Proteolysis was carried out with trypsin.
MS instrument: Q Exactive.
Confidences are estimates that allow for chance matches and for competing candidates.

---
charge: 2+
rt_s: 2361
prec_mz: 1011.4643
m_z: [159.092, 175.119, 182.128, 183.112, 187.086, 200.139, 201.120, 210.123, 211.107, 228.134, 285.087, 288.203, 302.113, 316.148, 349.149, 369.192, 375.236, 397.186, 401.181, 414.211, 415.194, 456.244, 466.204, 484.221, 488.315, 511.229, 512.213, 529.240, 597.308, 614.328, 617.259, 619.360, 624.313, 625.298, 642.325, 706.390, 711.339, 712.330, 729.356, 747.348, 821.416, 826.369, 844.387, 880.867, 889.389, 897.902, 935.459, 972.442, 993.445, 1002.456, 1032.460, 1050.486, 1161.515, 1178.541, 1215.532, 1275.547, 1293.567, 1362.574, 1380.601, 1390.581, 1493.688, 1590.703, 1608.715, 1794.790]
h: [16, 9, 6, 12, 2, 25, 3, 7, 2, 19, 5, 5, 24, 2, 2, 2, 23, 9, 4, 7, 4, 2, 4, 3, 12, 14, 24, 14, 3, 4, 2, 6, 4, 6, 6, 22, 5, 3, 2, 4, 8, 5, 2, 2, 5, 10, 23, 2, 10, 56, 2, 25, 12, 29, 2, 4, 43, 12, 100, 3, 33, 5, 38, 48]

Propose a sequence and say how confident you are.
QVWDLSDQDNDSMLSLR, confident, 99%

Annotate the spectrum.
Imm-W = 159.092; y1 = 175.119; a2 = 200.139; b2-18 = 210.123; b2-17 = 211.107; b2 = 228.134; y2 = 288.203; int WD = 302.113; int DLS = 316.148; y3 = 375.236; b3-17 = 397.186; int VWD = 401.181; b3 = 414.211; int WDL = 415.194; y4 = 488.315; b4-18 = 511.229; b4-17 = 512.213; b4 = 529.240; a5 = 614.328; y5 = 619.360; b5-18 = 624.313; b5-17 = 625.298; b5 = 642.325; y6 = 706.390; b6-18 = 711.339; b6-17 = 712.330; b6 = 729.356; y13^2 = 747.348; y7 = 821.416; b7-18 = 826.369; b7 = 844.387; y15-17^2 = 889.389; y15^2 = 897.902; y8 = 935.459; b8 = 972.442; parent-18^2 = 1002.456; y9 = 1050.486; y10-17 = 1161.515; y10 = 1178.541; y11-18 = 1275.547; y11 = 1293.567; y12 = 1380.601; y13 = 1493.688; y14-18 = 1590.703; y14 = 1608.715; y15 = 1794.790

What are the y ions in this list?
y1, y2, y3, y4, y5, y6, y7, y8, y9, y10, y11, y12, y13, y14 and y15.